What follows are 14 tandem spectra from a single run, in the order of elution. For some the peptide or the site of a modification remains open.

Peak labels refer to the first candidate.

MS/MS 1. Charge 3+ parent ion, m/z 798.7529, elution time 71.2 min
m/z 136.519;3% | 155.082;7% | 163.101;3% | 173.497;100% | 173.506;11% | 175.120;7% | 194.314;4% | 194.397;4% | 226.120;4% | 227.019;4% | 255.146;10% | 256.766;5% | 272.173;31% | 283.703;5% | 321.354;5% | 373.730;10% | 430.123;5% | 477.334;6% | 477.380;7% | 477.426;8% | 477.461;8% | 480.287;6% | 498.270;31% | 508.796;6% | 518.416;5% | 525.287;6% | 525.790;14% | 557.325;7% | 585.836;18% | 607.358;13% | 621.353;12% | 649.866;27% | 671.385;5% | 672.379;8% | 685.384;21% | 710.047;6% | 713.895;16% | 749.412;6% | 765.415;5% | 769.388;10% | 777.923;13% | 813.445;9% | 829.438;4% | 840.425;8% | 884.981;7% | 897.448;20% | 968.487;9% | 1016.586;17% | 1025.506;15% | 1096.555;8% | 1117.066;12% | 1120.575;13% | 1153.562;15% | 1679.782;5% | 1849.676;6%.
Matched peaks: 175.120 [y1], 272.173 [y2], 498.270 [y4], 769.388 [y7], 840.425 [y8], 897.448 [y9], 968.487 [y10], 1025.506 [y11], 1096.555 [y12], 1153.562 [y13], 373.730 [b4++], 480.287 [b7++], 1016.586 [b8], 508.796 [b8++], 557.325 [b9++], 585.836 [b10++], 621.353 [b11++], 649.866 [b12++], 685.384 [b13++], 713.895 [b14++], 749.412 [b15++], 777.923 [b16++], 813.445 [b17++], 255.146 [y2-NH3], 155.082 [int(GP)], 226.120 [int(AGP)]
Putative peptide: [+304.2071]-LRGDAAAGPGAGAGAGAAAEPEPR
Confidence: very high
Matched intensity: 54% | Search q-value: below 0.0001 | Measured neutral mass: 2393.237 Da

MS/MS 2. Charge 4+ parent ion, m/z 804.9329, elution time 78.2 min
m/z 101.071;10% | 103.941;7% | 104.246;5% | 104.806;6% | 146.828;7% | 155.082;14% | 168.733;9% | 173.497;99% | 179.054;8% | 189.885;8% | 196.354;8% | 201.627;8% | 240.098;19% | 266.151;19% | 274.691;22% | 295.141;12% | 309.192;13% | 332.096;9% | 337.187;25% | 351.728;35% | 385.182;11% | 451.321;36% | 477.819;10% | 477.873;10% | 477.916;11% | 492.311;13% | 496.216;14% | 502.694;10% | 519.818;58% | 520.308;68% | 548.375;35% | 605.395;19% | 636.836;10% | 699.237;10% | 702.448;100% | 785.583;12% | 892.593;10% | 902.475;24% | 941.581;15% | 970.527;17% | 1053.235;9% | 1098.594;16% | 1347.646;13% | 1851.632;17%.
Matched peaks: 451.321 [y1], 548.375 [y2], 274.691 [y2++], 605.395 [y3], 702.448 [y4], 351.728 [y4++], 941.581 [y7], 519.818 [y8++], 520.308 [b3], 970.527 [b7], 1098.594 [b8], 492.311 [a3], 155.082 [int(PG)], 266.151 [int(PPA)], 337.187 [int(PPAA)], 385.182 [int(QQQ)], 101.071 [Imm-Q]
Putative peptide: [+304.2071]-GGTPPQQQQQQQQQPGASPPAAPGPK[+304.2071]
Confidence: high
Matched intensity: 57% | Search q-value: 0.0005 | Measured neutral mass: 3215.702 Da

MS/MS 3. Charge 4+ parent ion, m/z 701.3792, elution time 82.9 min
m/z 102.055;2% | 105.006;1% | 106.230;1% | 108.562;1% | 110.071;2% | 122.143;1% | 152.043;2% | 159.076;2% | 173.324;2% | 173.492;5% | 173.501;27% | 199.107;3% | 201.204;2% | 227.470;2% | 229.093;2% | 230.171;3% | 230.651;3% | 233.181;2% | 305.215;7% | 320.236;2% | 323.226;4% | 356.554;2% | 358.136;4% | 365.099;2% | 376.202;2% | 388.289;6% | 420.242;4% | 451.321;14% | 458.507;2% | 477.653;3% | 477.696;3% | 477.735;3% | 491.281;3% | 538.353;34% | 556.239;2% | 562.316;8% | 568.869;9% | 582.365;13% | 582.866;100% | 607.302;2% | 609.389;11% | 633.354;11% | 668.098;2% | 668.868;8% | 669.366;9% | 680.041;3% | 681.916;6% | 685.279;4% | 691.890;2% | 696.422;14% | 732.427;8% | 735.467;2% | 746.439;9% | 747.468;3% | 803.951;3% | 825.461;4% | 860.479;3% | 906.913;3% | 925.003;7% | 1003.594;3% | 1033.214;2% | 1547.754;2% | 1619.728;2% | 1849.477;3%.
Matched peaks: 451.321 [y1], 538.353 [y2], 609.389 [y3], 696.422 [y4], 825.461 [y5], 420.242 [b1], 491.281 [b2], 562.316 [b3], 633.354 [b4], 732.427 [b5], 582.866 [b6++], 681.916 [b8++], 746.439 [b9++], 860.479 [b11++], 925.003 [b12++], 159.076 [int(SA)], 199.107 [int(PT)], 229.093 [int(NN)], 358.136 [int(ENN)], 556.239 [int(PTENN)], 685.279 [int(PTENNE)], 102.055 [Imm-E], 305.215 [intact tag]
Putative peptide: [+304.2071]-DAAAVK[+304.2071]PTENNEEESASK[+304.2071]
Confidence: very high
Matched intensity: 63% | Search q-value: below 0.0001 | Measured neutral mass: 2801.488 Da

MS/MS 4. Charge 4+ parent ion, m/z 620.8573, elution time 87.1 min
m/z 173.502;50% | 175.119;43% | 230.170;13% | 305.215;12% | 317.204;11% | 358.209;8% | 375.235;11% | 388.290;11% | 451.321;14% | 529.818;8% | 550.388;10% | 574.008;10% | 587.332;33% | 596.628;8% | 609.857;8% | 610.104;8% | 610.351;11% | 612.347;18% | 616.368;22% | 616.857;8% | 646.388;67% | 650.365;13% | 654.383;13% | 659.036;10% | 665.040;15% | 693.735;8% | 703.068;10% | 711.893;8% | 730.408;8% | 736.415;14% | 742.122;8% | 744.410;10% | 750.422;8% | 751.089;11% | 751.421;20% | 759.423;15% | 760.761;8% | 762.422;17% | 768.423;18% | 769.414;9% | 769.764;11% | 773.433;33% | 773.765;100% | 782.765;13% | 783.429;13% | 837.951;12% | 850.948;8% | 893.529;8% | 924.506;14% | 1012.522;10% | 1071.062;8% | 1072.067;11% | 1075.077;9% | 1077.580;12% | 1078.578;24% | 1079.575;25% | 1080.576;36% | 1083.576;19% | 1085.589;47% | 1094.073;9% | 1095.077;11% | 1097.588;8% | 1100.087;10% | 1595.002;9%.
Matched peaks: 175.119 [y1], 375.235 [y3], 646.388 [y6], 654.383 [y9++], 711.893 [y10++], 762.422 [y11++], 924.506 [y14++], 317.204 [b3++], 529.818 [b7++], 587.332 [b8++], 574.008 [b10+++], 612.347 [b11+++], 665.040 [b13+++], 736.415 [b15+++], 358.209 [y3-NH3], 616.368 [b3-NH3], 305.215 [intact tag]
Putative peptide: [+304.2071]-TARPNITDNK[+304.2071]DGTITVR
Confidence: very high
Matched intensity: 30% | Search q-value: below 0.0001 | Measured neutral mass: 2479.400 Da

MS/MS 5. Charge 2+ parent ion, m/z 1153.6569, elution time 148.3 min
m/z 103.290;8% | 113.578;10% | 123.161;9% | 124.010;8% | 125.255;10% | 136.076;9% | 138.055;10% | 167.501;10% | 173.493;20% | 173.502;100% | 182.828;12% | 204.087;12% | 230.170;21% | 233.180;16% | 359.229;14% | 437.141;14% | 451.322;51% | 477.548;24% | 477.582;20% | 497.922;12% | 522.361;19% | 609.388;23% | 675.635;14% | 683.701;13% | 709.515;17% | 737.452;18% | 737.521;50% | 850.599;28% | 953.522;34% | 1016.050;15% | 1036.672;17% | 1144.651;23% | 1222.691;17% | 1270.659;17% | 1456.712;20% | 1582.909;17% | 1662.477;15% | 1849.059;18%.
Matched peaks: 451.322 [y1], 522.361 [y2], 609.388 [y3], 737.452 [y4], 953.522 [y6], 1270.659 [y8], 1456.712 [y10], 737.521 [b1], 850.599 [b2], 1036.672 [b4], 1144.651 [parent-H2O++]
Putative peptide: [+304.2071]-K[+304.2071]LGEMWSEQSAK[+304.2071]
Confidence: very high
Matched intensity: 39% | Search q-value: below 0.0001 | Measured neutral mass: 2305.299 Da

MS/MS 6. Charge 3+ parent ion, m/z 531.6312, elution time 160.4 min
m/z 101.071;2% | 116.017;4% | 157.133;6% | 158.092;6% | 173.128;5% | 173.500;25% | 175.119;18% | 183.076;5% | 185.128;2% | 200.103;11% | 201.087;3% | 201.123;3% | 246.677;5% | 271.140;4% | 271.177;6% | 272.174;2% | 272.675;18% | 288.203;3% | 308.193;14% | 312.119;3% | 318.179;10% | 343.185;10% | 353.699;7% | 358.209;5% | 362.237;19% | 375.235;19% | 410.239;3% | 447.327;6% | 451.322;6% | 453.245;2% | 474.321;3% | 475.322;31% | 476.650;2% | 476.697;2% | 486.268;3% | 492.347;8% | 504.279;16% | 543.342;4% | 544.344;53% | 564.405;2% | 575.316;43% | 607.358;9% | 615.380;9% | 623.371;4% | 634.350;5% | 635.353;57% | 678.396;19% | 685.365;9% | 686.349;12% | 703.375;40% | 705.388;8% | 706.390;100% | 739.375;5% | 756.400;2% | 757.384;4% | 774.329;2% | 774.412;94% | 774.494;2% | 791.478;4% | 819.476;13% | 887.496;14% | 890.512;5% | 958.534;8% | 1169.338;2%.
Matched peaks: 175.119 [y1], 288.203 [y2], 375.235 [y3], 504.279 [y4], 575.316 [y5], 703.375 [y6], 774.412 [y7], 887.496 [y8], 958.534 [y9], 362.237 [b1], 475.322 [b2], 635.353 [b3], 706.390 [b4], 819.476 [b5], 890.512 [b6], 158.092 [y1-NH3], 271.177 [y2-NH3], 358.209 [y3-NH3], 486.268 [y4-H2O], 685.365 [y6-H2O], 686.349 [y6-NH3], 343.185 [y6-H2O++], 756.400 [y7-H2O], 757.384 [y7-NH3], 447.327 [a2], 607.358 [a3], 678.396 [a4], 791.478 [a5], 157.133 [int(AI-CO)], 173.128 [int(SL-CO)], 183.076 [int(AE-H2O)], 185.128 [int(AI)], 200.103 [int(AQ)], 201.087 [int(AE)], 201.123 [int(SL)], 271.140 [int(AQA)], 101.071 [Imm-Q]
Putative peptide: [+304.2071]-GLC[+57.0215]AIAQAESLR
Confidence: very high
Matched intensity: 74% | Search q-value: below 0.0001 | Measured neutral mass: 1591.872 Da

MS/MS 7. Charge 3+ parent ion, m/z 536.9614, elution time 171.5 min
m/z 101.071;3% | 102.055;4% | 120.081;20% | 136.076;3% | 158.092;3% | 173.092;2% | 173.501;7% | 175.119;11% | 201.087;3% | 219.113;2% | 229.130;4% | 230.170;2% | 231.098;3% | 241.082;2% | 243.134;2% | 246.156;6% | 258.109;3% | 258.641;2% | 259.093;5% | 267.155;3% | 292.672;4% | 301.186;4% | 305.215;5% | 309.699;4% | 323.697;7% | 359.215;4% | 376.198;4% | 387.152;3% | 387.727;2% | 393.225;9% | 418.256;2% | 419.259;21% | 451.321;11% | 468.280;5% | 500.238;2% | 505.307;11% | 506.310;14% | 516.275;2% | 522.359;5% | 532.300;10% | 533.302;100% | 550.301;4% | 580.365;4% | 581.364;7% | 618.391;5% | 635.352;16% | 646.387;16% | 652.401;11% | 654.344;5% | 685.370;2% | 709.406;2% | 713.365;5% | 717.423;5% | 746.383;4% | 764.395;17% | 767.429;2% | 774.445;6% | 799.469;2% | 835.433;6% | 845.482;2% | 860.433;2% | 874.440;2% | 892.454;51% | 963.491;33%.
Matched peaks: 175.119 [y1], 246.156 [y2], 393.225 [y3], 506.310 [y4], 635.352 [y5], 764.395 [y6], 835.433 [y7], 892.454 [y8], 963.491 [y9], 419.259 [b1], 533.302 [b2], 646.387 [b3], 717.423 [b4], 774.445 [b5], 845.482 [b6], 158.092 [y1-NH3], 229.130 [y2-NH3], 376.198 [y3-NH3], 746.383 [y6-H2O], 874.440 [y8-H2O], 516.275 [b2-NH3], 505.307 [a2], 618.391 [a3], 173.092 [int(AE-CO)], 201.087 [int(AE)], 219.113 [int(FA)], 231.098 [int(EE-CO)], 241.082 [int(EE-H2O)], 243.134 [int(EL)], 258.109 [int(GAE)], 259.093 [int(EE)], 387.152 [int(GAEE)], 102.055 [Imm-E], 120.081 [Imm-F], 305.215 [intact tag]
Putative peptide: [+304.2071]-NNLAGAEELFAR
Confidence: very high
Matched intensity: 76% | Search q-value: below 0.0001 | Measured neutral mass: 1607.862 Da

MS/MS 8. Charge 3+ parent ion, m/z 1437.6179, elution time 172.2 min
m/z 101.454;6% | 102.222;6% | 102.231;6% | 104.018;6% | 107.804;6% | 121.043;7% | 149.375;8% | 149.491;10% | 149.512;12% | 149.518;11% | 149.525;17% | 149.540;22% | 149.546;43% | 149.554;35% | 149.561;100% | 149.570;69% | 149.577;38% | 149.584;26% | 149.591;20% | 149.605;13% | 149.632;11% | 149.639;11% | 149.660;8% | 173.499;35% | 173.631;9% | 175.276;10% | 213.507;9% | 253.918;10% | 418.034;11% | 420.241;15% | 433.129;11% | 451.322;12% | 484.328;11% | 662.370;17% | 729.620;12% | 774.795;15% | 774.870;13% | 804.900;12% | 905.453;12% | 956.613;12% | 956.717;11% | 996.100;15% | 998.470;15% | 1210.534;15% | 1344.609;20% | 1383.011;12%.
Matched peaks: 451.322 [y1], 804.900 [y11++], 998.470 [y14++], 1344.609 [y20++], 420.241 [b1], 662.370 [b3], 905.453 [b5]
Putative peptide: [+304.2071]-DEIQDEEDDDDYVDEGEEEEEEEEEGLRGEK[+304.2071]
Confidence: low
Measured neutral mass: 4309.832 Da

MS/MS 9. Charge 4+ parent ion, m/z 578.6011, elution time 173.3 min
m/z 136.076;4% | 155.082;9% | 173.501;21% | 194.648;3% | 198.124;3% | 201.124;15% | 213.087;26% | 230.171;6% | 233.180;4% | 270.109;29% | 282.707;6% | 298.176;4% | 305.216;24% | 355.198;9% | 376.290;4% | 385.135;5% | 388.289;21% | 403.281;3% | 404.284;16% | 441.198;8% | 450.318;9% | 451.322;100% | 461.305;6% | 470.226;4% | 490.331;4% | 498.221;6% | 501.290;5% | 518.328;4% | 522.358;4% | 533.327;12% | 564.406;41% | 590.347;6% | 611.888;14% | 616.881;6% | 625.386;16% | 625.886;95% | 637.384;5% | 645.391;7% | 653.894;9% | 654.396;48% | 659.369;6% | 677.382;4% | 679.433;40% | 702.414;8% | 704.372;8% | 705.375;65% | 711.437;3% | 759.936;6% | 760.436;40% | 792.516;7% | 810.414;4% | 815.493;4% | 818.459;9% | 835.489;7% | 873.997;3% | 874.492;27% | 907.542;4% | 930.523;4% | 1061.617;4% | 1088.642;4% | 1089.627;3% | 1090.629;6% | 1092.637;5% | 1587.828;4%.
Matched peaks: 451.322 [y1], 564.406 [y2], 282.707 [y2++], 679.433 [y3], 792.516 [y4], 907.542 [y5], 1061.617 [y7], 404.284 [b1], 533.327 [b2], 590.347 [b3], 705.375 [b4], 818.459 [b5], 625.886 [b6++], 654.396 [b7++], 760.436 [b9++], 874.492 [b11++], 616.881 [b6-H2O++], 645.391 [b7-H2O++], 376.290 [a1], 677.382 [a4], 155.082 [int(GP)], 213.087 [int(PD)], 270.109 [int(GPD)], 441.198 [int(PDID)], 490.331 [int(K[+304.2071]G)], 702.414 [int(K[+304.2071]GPD)], 305.216 [intact tag]
Putative peptide: [+304.2071]-VEGDLK[+304.2071]GPDIDIK[+304.2071]
Confidence: very high
Matched intensity: 73% | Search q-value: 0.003 | Measured neutral mass: 2310.375 Da

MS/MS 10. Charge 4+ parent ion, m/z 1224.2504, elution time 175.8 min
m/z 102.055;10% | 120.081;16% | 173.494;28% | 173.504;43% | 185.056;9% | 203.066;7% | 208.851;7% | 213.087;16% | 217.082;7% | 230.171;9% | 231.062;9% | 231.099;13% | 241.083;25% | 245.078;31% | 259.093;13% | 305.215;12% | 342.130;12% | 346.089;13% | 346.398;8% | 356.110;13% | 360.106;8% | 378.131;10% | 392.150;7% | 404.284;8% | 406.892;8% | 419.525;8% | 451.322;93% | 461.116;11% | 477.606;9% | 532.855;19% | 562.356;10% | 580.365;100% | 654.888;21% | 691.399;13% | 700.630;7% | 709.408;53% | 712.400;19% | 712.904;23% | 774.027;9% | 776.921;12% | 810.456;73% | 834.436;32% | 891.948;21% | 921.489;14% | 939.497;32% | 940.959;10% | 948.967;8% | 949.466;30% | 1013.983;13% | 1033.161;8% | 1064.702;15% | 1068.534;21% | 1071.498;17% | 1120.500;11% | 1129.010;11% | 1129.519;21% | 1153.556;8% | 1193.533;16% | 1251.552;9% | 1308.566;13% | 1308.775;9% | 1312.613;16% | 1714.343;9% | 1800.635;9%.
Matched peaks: 451.322 [y1], 580.365 [y2], 709.408 [y3], 810.456 [y4], 939.497 [y5], 1068.534 [y6], 1312.613 [y8], 404.284 [b1], 1064.702 [b4], 532.855 [b4++], 1308.775 [b6], 654.888 [b6++], 712.400 [b7++], 776.921 [b8++], 834.436 [b9++], 891.948 [b10++], 949.466 [b11++], 1013.983 [b12++], 1071.498 [b13++], 1129.010 [b14++], 1193.533 [b15++], 1308.566 [b17++], 562.356 [y2-H2O], 691.399 [y3-H2O], 921.489 [y5-H2O], 940.959 [b11-NH3++], 1120.500 [b14-NH3++], 203.066 [int(DD-CO)], 213.087 [int(ET-H2O)], 217.082 [int(DE-CO)], 231.062 [int(DD)], 231.099 [int(ET)], 241.083 [int(EE-H2O)], 245.078 [int(DE)], 259.093 [int(EE)], 346.089 [int(DDD)], 360.106 [int(DED)], 378.131 [int(DDF)], 461.116 [int(DDDD)], 102.055 [Imm-E], 120.081 [Imm-F], 305.215 [intact tag], 712.904 [b7++ M+1], 1129.519 [b14++ M+1]
Putative peptide: [+304.2071]-VK[+304.2071]LDEDDEDDDEDDEDDEDDDDDDFDEEETEEK[+304.2071]
Confidence: very high
Matched intensity: 80% | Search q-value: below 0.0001 | Measured neutral mass: 4892.972 Da

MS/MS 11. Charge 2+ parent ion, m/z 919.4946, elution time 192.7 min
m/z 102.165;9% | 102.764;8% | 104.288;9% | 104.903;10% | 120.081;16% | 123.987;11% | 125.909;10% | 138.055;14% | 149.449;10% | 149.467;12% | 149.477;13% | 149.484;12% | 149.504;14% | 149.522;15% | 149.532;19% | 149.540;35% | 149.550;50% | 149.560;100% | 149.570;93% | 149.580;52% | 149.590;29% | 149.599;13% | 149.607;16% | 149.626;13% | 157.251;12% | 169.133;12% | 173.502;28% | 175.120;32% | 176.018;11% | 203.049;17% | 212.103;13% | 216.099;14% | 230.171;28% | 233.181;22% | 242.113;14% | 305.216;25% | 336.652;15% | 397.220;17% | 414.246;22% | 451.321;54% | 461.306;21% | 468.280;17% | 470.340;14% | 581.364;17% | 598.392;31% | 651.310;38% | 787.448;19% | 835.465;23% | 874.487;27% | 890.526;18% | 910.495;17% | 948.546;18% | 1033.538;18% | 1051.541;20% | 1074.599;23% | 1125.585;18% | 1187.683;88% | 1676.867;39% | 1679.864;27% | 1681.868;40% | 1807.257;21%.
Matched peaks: 175.120 [y1], 414.246 [y4], 787.448 [y7], 874.487 [y8], 1074.599 [y10], 1187.683 [y11], 651.310 [b3], 1051.541 [b7], 397.220 [y4-NH3], 1033.538 [b7-H2O], 910.495 [parent-H2O++], 305.216 [intact tag]
Putative peptide: [+304.2071]-C[+57.0215]ADLSLSPIYPAAR
Confidence: high
Matched intensity: 23% | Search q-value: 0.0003 | Measured neutral mass: 1836.975 Da

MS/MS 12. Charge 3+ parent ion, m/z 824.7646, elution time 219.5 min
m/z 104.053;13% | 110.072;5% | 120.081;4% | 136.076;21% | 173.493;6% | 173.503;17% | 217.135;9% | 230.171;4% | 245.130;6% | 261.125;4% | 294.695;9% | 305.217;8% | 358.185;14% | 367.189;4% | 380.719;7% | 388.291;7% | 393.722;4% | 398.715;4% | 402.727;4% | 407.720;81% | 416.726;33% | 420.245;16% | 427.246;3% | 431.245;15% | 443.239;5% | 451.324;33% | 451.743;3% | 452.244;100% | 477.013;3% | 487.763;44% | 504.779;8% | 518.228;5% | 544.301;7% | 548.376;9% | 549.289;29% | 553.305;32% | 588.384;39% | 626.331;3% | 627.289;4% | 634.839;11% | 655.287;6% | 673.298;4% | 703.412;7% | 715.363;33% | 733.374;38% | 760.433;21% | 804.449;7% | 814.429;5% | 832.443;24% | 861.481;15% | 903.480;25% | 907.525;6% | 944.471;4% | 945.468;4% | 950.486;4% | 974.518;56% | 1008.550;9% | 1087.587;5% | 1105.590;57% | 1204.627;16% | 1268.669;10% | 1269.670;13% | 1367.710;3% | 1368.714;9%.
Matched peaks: 451.324 [y1], 588.384 [y2], 294.695 [y2++], 703.412 [y3], 760.433 [y4], 380.719 [y4++], 861.481 [y5], 431.245 [y5++], 1008.550 [y6], 504.779 [y6++], 553.305 [y7++], 1268.669 [y8], 634.839 [y8++], 420.245 [b1], 549.289 [b2], 733.374 [b4], 832.443 [b5], 903.480 [b6], 974.518 [b7], 1204.627 [b9], 1087.587 [y7-H2O], 544.301 [y7-H2O++], 626.331 [y8-NH3++], 715.363 [b4-H2O], 814.429 [b5-H2O], 804.449 [a5], 217.135 [int(PF-CO)], 245.130 [int(PF)], 261.125 [int(YP)], 518.228 [int(PFTGD)], 655.287 [int(PFTGDH)], 104.053 [Imm-M], 110.072 [Imm-H], 120.081 [Imm-F], 136.076 [Imm-Y], 305.217 [intact tag], 1269.670 [y8 M+1]
Putative peptide: [+304.2071]-DEPSVAAMVYPFTGDHK[+304.2071]
Confidence: very high
Matched intensity: 57% | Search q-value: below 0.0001 | Measured neutral mass: 2471.272 Da

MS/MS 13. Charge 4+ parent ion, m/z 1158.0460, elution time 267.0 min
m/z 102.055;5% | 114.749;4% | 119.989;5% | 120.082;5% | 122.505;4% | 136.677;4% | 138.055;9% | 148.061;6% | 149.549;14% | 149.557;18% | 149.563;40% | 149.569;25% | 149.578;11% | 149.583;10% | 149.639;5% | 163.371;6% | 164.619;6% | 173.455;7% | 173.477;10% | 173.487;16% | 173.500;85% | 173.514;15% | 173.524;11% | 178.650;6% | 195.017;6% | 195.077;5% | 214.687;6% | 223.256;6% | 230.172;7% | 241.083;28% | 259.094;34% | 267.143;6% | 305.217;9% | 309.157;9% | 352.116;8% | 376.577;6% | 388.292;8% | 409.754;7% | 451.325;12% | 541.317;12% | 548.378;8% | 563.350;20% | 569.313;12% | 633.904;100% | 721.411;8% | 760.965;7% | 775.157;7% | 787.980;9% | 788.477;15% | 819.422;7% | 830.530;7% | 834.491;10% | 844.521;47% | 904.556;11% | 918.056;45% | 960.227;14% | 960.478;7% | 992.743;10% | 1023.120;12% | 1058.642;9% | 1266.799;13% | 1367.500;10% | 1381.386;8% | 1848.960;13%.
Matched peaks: 148.061 [y1], 721.411 [b4], 834.491 [b5], 1266.799 [b6], 633.904 [b6++], 787.980 [b9++], 844.521 [b10++], 918.056 [b11++], 1023.120 [b13++], 1058.642 [b14++], 259.094 [y2-H2O], 309.157 [int(PPN)], 569.313 [int(PPNLF)], 102.055 [Imm-E], 120.082 [Imm-F], 305.217 [intact tag], 788.477 [b9++ M+1]
Putative peptide: [+304.2071]-SISEIK[+304.2071]PPNLFPLAPQEITHC[+57.0215]HDEDDDEEEEEEE
Confidence: high
Matched intensity: 39% | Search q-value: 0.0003 | Measured neutral mass: 4628.155 Da

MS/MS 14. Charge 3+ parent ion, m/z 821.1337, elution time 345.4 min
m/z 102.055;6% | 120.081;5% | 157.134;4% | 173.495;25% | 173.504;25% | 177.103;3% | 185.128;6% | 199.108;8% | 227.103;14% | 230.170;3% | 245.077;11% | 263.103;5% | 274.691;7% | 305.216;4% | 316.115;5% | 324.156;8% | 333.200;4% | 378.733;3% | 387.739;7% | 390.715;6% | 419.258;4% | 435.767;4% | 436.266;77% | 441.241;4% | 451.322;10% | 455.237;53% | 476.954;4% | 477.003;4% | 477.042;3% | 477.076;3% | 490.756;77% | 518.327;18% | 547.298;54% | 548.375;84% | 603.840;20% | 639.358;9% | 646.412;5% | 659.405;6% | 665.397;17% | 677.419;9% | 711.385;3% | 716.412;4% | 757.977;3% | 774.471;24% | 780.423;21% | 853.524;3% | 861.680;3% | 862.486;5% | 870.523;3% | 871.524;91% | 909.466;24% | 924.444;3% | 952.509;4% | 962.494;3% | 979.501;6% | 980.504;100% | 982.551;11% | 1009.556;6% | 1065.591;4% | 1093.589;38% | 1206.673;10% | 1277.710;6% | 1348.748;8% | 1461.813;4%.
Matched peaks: 451.322 [y1], 548.375 [y2], 274.691 [y2++], 677.419 [y3], 774.471 [y4], 387.739 [y4++], 871.524 [y5], 436.266 [y5++], 419.258 [b1], 518.327 [b2], 665.397 [b3], 780.423 [b4], 909.466 [b5], 980.504 [b6], 1093.589 [b7], 1206.673 [b8], 1277.710 [b9], 1348.748 [b10], 659.405 [y3-H2O], 378.733 [y4-H2O++], 982.551 [y6-H2O], 962.494 [b6-H2O], 952.509 [a6], 1065.591 [a7], 157.134 [int(AI-CO)], 185.128 [int(AI)], 199.108 [int(EP-CO)], 227.103 [int(EP)], 245.077 [int(DE)], 263.103 [int(FD)], 316.115 [int(DEA)], 324.156 [int(EPP)], 102.055 [Imm-E], 120.081 [Imm-F], 305.216 [intact tag]
Putative peptide: [+304.2071]-NVFDEAILAALEPPEPK[+304.2071]
Confidence: very high
Matched intensity: 66% | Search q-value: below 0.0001 | Measured neutral mass: 2460.379 Da

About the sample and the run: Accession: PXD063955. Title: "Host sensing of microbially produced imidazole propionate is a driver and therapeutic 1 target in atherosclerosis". Sample species: Mus musculus. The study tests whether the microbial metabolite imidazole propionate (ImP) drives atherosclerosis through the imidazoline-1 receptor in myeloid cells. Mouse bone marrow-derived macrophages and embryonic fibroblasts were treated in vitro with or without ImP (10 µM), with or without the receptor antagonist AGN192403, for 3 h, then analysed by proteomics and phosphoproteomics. Digest: trypsin. Instrument: Orbitrap Fusion (fragmentation by HCD).